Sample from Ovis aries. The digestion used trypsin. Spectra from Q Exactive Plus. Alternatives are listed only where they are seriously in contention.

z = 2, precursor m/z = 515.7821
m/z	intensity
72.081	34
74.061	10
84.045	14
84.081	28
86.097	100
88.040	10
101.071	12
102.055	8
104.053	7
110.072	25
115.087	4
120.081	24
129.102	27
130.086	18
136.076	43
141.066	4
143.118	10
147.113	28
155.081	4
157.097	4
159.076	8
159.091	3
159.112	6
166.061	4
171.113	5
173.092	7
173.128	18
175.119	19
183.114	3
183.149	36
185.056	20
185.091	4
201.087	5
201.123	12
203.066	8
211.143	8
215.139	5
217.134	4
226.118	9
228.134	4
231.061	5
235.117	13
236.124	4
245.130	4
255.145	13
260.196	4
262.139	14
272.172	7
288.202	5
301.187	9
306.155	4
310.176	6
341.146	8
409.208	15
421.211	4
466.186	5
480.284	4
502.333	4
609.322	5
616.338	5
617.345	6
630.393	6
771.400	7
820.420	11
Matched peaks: none
Possible sequences: no peptide assigned